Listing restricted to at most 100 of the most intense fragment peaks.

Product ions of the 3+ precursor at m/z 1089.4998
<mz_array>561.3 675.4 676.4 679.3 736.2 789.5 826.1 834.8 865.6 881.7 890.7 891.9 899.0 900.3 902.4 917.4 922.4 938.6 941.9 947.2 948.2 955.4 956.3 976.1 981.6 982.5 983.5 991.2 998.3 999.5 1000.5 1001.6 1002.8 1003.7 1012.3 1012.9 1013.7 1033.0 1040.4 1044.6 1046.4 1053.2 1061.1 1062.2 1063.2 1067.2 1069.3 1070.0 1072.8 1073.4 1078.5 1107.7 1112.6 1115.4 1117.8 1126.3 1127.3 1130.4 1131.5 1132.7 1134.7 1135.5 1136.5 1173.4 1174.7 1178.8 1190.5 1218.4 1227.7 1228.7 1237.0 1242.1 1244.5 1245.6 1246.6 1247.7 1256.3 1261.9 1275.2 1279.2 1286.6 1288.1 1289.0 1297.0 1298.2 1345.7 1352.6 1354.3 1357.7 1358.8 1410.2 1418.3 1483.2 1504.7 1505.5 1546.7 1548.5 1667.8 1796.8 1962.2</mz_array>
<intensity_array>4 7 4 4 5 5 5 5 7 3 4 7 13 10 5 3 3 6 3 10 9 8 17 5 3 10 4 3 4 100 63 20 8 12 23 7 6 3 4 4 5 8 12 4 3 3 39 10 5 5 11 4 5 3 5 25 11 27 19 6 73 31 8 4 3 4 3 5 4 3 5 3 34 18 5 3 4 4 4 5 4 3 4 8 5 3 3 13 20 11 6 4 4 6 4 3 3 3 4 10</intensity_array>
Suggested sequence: ADNNFNKEQQ(-nh3)NAFYEILNMPNLNEEQR
ID confidence: 0.20
Close rivals: ADNNFNKEQQN(-nh3)AFYEILNMPNLNEEQR, probability 0.20; ADNNFNKEQ(-nh3)QNAFYEILNMPNLNEEQR, probability 0.15; anything else, probability 0.45
Explained peaks for the first candidate:
- y8+, 999.5
- b19++, 1134.7
- y8+ iso1, 1000.5
- b18++, 1069.3
- y10+, 1244.5
- y9+, 1130.4
- b17++, 1012.3
- y11+, 1357.7
- y9+ iso1, 1131.5
- y10+ iso1, 1245.6
- b15++, 899.0
- y11+ iso1, 1358.8
- b16++ or y15++, 955.4
- b22++, 1297.0
- y5+, 675.4
- b13+, 1504.7
- y7+, 902.4
- y9-H2O+, 1112.6
- b11+, 1286.6
- b15+, 1796.8
- y4+, 561.3
- b13+ iso1, 1505.5
- b26++, 1546.7
- y8-H2O+, 981.6
- y16++, 991.2
- b14+, 1667.8

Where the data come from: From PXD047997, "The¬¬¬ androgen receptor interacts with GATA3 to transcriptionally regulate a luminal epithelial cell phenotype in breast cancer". The material is from Homo sapiens. Conditions of this sample: material: breast cancer cell line chromatin; extract: chromatin immunoprecipitation (RIME). Enzyme used for proteolysis: trypsin. Note that the data were acquired on LTQ Orbitrap Velos with CID fragmentation. Fragment tolerance: 0.5 m/z.